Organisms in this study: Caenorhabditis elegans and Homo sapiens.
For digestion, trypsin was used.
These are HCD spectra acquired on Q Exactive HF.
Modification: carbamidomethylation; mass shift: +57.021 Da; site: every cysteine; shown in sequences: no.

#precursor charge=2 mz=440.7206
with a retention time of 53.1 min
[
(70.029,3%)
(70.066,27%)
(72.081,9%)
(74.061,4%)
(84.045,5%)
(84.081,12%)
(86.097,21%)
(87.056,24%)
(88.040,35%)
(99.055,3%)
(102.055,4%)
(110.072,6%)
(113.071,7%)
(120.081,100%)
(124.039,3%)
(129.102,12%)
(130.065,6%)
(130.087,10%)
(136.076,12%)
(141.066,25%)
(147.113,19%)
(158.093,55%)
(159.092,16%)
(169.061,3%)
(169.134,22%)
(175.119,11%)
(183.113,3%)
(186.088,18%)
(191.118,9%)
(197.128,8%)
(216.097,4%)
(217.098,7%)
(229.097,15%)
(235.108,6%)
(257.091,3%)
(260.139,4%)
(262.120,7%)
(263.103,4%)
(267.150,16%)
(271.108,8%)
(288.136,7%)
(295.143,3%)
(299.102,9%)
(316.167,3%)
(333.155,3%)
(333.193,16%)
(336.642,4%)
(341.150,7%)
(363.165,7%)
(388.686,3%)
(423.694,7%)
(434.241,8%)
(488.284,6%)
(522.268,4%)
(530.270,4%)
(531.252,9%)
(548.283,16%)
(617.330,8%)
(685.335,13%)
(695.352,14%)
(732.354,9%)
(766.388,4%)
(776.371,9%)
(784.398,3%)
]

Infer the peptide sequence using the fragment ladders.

The precursor appears at m/z 440.7206 with charge 2+; its neutral mass is 879.427 Da.

Reading from the C-terminal end, the y series starts at water plus a proton (19.018):
y1 147.113: +128.095 = K
y2 333.193: +186.080 = W
y3 434.241: +101.048 = T
y4 548.283: +114.042 = N
y5 695.352: +147.069 = F
y6 766.388: +71.036 = A
Gap between the last y ion and the whole peptide (MH+): 114.05 = N

b ladder (N-terminus first), start = proton (1.007):
b2 186.088: +185.081 = a gap consistent with A + N, or G + Q
b3 333.155: +147.067 = F

matched_peptide = NAFNTWK; calculated_mass = 879.424 Da.

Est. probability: 0.99
Marked peaks: {"y1": 147.11, "y2": 333.19, "y3": 434.24, "y4": 548.28, "y5": 695.35, "y6": 766.39, "b2": 186.09, "b3": 333.16, "y1-H2O": 129.10, "y1-NH3": 130.09, "y2-NH3": 316.17, "y4-H2O": 530.27, "y4-NH3": 531.25, "b2-NH3": 169.06, "a1": 87.06, "a2": 158.09, "internal NT": 216.10, "internal TW-CO": 260.14, "internal FN": 262.12, "internal TW": 288.14, "internal FNT": 363.17, "immonium T": 74.06, "immonium K-NH3": 84.08, "immonium F": 120.08, "immonium W": 159.09}